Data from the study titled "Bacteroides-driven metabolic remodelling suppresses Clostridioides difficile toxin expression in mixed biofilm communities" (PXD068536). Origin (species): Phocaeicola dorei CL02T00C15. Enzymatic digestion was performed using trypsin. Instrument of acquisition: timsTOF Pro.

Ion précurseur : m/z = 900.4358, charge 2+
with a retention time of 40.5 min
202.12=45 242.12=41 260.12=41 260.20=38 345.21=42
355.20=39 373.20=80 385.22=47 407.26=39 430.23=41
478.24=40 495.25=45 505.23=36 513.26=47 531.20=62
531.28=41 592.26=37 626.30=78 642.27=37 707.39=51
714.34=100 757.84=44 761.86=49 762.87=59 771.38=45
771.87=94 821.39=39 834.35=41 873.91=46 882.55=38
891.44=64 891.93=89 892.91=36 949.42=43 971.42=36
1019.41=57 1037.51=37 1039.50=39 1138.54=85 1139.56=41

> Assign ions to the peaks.
260.20 (y2+), 407.26 (y3+), 707.39 (y5+), 1037.51 (y9+), 1138.54 (y10+), 714.34 (y13++), 821.39 (y15++), 260.12 (b3+), 373.20 (b4+), 430.23 (b5+), 531.28 (b6+), 949.42 (b10+), 626.30 (y11-H2O++), 761.86 (y14-H2O++), 242.12 (b3-H2O+), 355.20 (b4-H2O+), 513.26 (b6-H2O+), 891.44 (prec-H2O++), 891.93 (prec-NH3++)

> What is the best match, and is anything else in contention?
GTTIGTMTDASGHYFLK
Confidence: 0.99

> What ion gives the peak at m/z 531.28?
The ion b6+ gives the peak at m/z 531.28; it corresponds to the first 6 residues (GTTIGT), charge 1+.

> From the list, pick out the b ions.
b3, b4, b5, b6 and b10.